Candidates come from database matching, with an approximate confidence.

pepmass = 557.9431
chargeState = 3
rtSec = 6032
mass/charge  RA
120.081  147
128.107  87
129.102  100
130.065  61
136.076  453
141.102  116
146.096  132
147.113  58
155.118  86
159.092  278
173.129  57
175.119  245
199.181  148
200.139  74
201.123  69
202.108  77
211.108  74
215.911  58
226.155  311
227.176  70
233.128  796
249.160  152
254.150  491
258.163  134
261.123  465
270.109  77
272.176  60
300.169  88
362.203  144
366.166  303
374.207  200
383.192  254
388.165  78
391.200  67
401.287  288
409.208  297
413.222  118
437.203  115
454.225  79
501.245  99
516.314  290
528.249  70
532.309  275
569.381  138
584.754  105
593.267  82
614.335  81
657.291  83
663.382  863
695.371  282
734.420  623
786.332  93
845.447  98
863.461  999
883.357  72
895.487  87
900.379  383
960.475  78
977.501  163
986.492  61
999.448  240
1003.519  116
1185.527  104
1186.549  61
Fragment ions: 175.12 is y1; 413.22 is y3; 528.25 is y4; 657.29 is y5; 786.33 is y6; 900.38 is y7; 999.45 is y8; 1185.53 is y9; 593.27 is y9^2; 261.12 is b2; 374.21 is b3; 883.36 is y7-NH3; 584.75 is y9-NH3^2; 233.13 is a2; 120.08 is imm(F); 159.09 is imm(W)
Best hit: [Delta:H(2)C(2)]-SFLIWVNEEDHTR, probability 70%
Precursor neutral mass: 1670.807 Da

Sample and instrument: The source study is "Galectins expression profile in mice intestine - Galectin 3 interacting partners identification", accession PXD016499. The material is from Mus musculus. Sample details: strain: C57BL/6; material: jejunum enterocytes. Proteolysis: trypsin. Peptides were fragmented with HCD.